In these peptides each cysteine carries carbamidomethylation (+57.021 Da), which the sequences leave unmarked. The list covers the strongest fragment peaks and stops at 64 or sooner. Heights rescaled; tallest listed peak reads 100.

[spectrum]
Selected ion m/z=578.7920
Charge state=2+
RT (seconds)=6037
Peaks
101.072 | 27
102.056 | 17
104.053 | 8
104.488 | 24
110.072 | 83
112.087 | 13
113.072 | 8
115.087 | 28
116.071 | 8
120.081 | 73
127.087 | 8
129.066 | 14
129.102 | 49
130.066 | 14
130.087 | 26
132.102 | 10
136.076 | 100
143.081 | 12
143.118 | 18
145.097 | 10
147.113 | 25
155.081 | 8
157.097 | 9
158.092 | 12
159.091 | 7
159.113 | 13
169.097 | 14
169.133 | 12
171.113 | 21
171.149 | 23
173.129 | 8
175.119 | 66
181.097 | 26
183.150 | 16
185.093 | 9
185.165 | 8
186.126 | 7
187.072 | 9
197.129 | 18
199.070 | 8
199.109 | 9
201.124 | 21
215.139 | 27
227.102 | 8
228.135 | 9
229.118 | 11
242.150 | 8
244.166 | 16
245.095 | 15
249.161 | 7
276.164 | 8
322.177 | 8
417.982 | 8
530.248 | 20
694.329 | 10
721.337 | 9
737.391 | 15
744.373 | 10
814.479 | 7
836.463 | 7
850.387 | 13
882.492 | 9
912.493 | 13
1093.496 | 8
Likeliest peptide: M[Oxidation]PTLVAM[Oxidation]AYK
Confidence in the match: uncertain, 60%
Not ruled out: other (uncertain, 40%)
Observed mass: 1155.569 Da
Assignments:
* 147.113 = y1
* 912.493 = y8
* 245.095 = b2
* 129.102 = y1-H2O
* 130.087 = y1-NH3
* 181.097 = b2-CH4SO
* 104.053 = imm. M
* 136.076 = imm. Y

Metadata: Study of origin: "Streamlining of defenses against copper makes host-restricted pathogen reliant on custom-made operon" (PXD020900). The sample comes from Bordetella bronchiseptica. The sample: material: cells; medium: Stainer-Scholte medium. Proteins were cut into peptides with trypsin. Acquisition was done on Q Exactive.